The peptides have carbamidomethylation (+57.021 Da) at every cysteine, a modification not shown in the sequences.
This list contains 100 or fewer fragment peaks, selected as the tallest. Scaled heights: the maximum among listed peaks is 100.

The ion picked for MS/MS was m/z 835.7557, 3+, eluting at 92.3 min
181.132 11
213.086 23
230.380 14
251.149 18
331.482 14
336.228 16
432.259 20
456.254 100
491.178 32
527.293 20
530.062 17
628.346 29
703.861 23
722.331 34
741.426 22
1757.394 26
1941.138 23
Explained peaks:
251.149 b2
456.254 y4
527.293 y5
628.346 y6
722.331 b13-H2O++
741.426 y7
Best candidate: HLLQDDISSSYTTTTTITAPPSR
How sure: 60%
Measured neutral mass: 2504.245 Da

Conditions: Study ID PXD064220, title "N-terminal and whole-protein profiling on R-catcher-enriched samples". organism=Homo sapiens. Recorded for this sample: material: cell line lysate, R-catcher-enriched proteins; treatment: R-catcher pull-down (N-terminal arginylation binder); extract: whole-protein tryptic digest, high-pH RPLC fractionated; fraction: high-pH fraction 05. Protein digestion was performed with trypsin. The fragmentation method was HCD, and the measurements were made on Q Exactive.